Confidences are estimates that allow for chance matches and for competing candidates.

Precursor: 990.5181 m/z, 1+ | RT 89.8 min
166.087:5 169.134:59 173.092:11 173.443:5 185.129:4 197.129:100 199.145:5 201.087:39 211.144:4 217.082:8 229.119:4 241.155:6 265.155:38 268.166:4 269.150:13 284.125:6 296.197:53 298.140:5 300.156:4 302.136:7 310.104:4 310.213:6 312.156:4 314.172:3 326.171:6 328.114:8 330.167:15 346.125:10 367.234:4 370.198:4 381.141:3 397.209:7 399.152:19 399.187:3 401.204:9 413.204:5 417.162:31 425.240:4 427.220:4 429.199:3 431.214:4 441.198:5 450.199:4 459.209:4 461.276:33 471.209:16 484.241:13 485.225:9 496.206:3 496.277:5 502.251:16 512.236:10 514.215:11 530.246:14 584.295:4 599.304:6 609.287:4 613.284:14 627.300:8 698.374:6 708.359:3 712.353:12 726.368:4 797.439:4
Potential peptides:
* AETDLPVVF	99%
Calculated mass: 989.5070 Da; Intensity explained: 49%; Backbone bonds with an ion: 7 of 8; From protein: Thioredoxin reductase 1, cytoplasmic (TXNRD1, Q16881); Measured neutral mass: 989.511 Da
Fragment ions: 296.20 is internal-PVV, 201.09 is b2, 265.16 is y2, 461.28 is y4, 417.16 is b4, 399.15 is b4-H2O, 502.25 is a5, 330.17 is internal-TDL, 530.25 is b5, 173.09 is a2, 346.13 is internal-ETD, 512.24 is b5-H2O, 328.11 is internal-ETD-H2O, 627.30 is b6, 302.14 is b3, 599.30 is a6, 310.21 is internal-LPV, 698.37 is a7, 326.17 is internal-DLP, 166.09 is y1, 726.37 is b7, 459.21 is internal-ETDL, 425.24 is internal-DLPV, 609.29 is b6-H2O, 427.22 is internal-TDLP, 312.16 is internal-TDL-H2O, 708.36 is b7-H2O

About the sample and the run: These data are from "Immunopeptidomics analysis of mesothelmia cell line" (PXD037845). The biological source of the sample is Homo sapiens. There was no protease digestion in this experiment. The experiment used Orbitrap Fusion as its mass spectrometer.